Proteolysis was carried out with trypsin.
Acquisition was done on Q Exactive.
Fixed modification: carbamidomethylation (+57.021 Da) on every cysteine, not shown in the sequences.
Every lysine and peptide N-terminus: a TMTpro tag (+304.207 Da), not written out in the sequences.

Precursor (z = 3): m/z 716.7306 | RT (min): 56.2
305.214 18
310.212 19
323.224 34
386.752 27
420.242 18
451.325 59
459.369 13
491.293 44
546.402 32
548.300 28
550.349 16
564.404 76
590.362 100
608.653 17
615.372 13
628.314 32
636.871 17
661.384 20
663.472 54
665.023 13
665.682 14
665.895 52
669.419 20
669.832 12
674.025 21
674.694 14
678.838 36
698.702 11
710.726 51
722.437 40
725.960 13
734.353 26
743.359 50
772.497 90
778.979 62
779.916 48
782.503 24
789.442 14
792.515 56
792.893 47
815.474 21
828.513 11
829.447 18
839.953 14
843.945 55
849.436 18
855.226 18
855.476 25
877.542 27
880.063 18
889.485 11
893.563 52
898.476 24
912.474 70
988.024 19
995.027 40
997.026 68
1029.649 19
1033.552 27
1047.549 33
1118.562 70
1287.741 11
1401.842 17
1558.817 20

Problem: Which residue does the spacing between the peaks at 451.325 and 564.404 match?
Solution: Spacing 113.079 -> leucine or isoleucine (L/I), residue mass 113.084.

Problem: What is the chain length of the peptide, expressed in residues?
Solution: Its length is 13 residues.

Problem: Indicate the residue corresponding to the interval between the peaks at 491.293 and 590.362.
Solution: Delta = 99.069; match: valine (V) (residue mass 99.068).

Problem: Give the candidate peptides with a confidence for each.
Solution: WVPQMGDHTEVLK
Posterior probability: 99%
Also possible: none in contention

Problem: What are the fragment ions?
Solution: 451.325 y1, 564.404 y2, 663.472 y3, 792.515 y4, 893.563 y5, 1558.817 y11, 779.916 y11^2+, 829.447 y12^2+, 491.293 b1, 590.362 b2, 815.474 b4, 1118.562 b7, 628.314 b8^2+, 678.838 b9^2+, 743.359 b10^2+, 792.893 b11^2+, 849.436 b12^2+, 669.832 b9-H2O^2+, 734.353 b10-H2O^2+, 710.726 p-H2O^3+, 305.214 intact tag